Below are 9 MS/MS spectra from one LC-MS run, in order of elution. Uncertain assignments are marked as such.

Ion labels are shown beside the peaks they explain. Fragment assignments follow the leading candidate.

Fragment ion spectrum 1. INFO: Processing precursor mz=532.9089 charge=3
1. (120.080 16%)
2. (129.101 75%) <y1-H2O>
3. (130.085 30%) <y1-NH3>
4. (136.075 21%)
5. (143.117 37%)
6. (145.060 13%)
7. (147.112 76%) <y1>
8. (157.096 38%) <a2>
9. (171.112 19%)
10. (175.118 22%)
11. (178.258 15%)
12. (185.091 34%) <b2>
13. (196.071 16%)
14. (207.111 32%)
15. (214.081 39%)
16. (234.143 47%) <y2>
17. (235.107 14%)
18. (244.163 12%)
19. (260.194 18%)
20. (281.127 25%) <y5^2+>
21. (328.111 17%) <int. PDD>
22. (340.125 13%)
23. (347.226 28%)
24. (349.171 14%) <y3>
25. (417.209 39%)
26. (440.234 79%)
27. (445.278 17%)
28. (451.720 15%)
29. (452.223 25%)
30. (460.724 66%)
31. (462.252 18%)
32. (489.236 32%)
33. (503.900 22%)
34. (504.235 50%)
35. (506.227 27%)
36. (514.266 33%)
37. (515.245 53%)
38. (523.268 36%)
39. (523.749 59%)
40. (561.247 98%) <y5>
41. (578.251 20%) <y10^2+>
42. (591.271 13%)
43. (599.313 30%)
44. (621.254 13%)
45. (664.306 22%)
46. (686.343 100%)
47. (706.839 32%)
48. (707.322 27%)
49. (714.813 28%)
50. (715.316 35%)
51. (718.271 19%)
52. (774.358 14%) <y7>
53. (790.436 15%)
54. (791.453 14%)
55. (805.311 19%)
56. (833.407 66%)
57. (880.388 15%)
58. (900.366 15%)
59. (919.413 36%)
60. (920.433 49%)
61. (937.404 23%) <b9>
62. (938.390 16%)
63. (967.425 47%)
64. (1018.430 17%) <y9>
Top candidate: SPSVAHN(+0.98)ENVPDDSK
Estimated probability: 0.95
Close rivals: -

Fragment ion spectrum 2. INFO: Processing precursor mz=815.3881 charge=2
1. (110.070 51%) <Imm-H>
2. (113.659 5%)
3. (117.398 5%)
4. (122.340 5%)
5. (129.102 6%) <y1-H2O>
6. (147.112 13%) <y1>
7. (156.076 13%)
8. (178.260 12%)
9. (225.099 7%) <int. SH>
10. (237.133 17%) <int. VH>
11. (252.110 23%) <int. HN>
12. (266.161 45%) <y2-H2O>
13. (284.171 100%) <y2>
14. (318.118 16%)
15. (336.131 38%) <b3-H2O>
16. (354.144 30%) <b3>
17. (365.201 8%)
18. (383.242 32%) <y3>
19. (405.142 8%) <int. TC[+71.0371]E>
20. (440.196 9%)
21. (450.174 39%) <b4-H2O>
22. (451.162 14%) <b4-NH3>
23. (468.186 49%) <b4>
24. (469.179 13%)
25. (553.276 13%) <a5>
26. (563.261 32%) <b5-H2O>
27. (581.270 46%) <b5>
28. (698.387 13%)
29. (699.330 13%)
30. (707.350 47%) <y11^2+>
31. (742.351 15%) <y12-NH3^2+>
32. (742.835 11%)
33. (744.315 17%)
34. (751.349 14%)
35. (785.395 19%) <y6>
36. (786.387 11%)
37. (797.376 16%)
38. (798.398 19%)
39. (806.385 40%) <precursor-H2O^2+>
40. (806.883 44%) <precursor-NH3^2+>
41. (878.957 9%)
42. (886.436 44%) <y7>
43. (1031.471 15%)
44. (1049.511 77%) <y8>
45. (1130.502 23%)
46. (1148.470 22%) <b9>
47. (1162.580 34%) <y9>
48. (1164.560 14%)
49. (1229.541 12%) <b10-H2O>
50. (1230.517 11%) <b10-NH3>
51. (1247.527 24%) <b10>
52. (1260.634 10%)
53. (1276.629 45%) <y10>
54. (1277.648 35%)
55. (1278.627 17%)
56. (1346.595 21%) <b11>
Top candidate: ESHNLYTC[+71.0371]EVVHK
Estimated probability: 0.90
Close rivals: -

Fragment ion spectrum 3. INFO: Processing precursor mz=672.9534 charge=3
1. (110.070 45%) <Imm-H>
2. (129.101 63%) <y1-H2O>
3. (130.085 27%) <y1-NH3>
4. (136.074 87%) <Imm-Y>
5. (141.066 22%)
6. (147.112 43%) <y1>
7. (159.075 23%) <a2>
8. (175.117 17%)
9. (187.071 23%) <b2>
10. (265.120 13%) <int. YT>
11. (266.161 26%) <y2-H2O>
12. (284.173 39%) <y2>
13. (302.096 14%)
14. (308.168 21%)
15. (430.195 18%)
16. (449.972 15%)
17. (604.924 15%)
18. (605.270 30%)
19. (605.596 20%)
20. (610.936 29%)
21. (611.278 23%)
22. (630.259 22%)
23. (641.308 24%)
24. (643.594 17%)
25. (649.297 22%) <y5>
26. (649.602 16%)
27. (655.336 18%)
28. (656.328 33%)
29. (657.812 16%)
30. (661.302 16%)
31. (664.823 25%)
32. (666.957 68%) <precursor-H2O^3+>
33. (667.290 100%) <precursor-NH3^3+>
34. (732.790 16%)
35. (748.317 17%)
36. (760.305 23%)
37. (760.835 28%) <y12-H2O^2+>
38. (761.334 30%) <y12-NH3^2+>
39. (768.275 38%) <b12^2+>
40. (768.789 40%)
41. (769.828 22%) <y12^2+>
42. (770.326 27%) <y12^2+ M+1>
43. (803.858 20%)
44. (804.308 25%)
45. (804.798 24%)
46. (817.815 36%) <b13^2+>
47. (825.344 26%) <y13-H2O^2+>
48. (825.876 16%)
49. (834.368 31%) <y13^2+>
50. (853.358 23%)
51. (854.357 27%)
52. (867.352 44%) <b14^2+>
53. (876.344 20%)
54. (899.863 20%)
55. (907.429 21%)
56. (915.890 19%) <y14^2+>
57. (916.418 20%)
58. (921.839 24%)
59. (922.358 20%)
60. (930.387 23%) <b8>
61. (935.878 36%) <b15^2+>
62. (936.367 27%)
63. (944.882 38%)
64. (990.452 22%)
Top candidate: ADYESHNLYTC(+71.04)EVVHK, carrying a calcium ion in place of two protons (+37.947 Da) at an undetermined site
Estimated probability: 0.40
Close rivals: -

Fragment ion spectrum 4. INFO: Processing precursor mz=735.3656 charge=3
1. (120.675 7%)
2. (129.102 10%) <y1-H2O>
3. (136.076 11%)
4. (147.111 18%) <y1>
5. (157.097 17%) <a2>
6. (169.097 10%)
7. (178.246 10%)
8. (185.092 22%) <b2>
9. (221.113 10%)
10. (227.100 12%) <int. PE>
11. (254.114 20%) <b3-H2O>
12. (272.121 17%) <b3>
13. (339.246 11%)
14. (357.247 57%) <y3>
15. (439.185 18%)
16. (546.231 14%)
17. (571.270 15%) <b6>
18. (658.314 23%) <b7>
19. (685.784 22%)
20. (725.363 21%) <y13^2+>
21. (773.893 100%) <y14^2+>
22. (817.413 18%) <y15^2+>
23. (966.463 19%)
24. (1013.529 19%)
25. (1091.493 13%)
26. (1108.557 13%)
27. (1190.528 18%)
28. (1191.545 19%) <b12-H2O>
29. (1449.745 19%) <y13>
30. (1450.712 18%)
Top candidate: SPSIDASPPENNSSHN(+0.98)IVPIK
Estimated probability: 0.30
Close rivals: SPSIDASPPEN(+0.98)NSSHNIVPIK, probability 0.30; SPSIDASPPENN(+0.98)SSHNIVPIK, probability 0.25

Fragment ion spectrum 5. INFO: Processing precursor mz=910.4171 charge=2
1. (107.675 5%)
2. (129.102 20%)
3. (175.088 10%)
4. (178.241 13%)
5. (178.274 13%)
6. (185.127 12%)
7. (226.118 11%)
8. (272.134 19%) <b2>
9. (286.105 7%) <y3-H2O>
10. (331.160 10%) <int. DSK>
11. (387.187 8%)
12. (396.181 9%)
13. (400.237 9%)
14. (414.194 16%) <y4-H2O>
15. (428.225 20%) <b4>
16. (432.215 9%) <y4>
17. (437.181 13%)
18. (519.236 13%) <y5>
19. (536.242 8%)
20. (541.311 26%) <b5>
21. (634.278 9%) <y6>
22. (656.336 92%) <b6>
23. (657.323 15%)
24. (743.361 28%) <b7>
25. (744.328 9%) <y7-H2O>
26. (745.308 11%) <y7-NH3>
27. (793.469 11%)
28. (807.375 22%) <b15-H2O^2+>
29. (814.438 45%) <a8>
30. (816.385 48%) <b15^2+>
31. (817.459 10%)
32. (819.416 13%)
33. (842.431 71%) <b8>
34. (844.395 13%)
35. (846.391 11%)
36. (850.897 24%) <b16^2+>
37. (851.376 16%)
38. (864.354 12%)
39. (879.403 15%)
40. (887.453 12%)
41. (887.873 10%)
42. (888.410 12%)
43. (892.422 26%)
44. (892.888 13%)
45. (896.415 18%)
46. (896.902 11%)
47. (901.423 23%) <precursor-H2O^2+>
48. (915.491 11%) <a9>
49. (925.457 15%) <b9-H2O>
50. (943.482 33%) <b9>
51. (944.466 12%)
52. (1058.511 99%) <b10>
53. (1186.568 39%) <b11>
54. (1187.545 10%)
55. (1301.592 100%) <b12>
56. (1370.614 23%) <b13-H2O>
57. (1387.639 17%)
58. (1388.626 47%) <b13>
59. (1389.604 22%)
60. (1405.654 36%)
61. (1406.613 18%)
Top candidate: RDGVLDSVTDQDSKDS(-18.01)T
Estimated probability: 0.50
Close rivals: RDGVLDSVTDQDSKD(-18.01)ST, probability 0.30; RDGVLDSVTDQDSKDST(-18.01), probability 0.10

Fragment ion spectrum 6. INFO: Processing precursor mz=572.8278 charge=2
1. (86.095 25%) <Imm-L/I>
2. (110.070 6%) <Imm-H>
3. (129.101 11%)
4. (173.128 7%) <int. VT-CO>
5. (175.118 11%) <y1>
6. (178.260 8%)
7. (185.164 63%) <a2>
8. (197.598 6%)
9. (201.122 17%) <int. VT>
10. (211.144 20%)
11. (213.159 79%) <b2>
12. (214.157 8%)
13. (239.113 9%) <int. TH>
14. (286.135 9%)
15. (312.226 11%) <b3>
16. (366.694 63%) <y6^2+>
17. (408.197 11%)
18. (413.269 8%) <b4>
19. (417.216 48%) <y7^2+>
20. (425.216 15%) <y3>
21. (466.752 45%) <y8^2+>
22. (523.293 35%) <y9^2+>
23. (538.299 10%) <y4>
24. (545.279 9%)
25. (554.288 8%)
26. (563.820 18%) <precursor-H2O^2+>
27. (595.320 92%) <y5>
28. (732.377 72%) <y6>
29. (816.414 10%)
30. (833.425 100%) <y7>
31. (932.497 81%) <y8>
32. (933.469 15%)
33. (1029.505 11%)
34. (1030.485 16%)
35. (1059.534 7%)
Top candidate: VLVTHGIYSR
Estimated probability: 0.99
Close rivals: -

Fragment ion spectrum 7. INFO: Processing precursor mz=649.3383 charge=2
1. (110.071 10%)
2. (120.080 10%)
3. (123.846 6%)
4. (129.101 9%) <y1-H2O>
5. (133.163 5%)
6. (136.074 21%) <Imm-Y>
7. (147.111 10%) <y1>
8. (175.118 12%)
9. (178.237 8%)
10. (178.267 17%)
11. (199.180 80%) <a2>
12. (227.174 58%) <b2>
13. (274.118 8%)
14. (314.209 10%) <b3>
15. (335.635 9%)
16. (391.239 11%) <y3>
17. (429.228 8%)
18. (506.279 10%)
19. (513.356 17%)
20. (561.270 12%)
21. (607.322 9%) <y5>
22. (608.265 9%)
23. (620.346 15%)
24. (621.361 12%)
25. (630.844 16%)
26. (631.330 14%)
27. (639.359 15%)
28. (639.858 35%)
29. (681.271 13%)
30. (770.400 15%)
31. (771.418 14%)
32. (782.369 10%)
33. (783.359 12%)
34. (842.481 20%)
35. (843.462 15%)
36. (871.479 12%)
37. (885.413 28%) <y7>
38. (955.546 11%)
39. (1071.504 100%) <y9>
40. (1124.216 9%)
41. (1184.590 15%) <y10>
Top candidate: ILSVDYTDIMK
Estimated probability: 0.99
Close rivals: -

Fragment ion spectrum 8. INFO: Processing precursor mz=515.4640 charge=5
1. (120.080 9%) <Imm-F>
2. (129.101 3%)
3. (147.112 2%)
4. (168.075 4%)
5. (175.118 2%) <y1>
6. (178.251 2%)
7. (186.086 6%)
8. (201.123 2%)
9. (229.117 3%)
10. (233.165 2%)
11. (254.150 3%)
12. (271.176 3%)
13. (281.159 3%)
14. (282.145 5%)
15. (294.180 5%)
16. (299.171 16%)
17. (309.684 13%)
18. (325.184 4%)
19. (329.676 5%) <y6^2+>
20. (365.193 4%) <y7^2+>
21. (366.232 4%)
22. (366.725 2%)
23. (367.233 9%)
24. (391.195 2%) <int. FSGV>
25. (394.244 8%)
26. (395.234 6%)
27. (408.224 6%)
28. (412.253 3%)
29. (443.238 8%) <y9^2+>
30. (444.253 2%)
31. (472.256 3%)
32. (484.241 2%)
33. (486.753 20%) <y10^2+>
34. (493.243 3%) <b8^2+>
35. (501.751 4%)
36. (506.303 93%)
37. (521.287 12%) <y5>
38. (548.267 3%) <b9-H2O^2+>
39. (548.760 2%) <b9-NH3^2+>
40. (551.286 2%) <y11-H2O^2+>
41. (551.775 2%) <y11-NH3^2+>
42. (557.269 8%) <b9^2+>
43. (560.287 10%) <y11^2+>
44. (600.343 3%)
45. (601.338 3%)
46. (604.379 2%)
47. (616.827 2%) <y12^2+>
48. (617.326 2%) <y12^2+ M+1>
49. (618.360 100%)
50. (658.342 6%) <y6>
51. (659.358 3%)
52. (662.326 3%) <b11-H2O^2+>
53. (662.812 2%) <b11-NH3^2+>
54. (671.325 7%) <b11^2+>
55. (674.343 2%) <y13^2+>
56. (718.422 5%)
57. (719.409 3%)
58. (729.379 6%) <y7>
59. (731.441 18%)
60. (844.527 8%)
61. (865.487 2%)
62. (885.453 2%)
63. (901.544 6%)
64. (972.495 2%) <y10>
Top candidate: (+42.01)-LKDNHATYQLDLFSGVAHGFAAR
Estimated probability: 0.55
Close rivals: -

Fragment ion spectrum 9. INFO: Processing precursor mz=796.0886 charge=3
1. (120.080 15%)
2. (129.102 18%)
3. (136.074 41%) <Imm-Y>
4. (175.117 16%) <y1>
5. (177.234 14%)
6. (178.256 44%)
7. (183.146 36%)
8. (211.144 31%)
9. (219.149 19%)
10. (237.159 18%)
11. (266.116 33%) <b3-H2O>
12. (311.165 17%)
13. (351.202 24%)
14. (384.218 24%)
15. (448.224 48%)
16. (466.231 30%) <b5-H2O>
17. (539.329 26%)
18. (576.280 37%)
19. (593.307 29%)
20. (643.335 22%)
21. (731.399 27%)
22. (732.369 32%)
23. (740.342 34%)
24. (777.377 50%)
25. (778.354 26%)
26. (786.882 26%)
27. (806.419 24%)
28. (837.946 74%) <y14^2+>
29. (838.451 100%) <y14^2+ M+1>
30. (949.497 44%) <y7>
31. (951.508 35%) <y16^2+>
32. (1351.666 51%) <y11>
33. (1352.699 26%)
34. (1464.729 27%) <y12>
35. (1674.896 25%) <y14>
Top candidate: EGPLSQVPILSSEVYM(+15.99)THIIR via the M+1 peak
Estimated probability: 0.90
Close rivals: -

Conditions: The sample: organism: Saccharomyces cerevisiae. The proteins had been digested by trypsin. These are HCD spectra.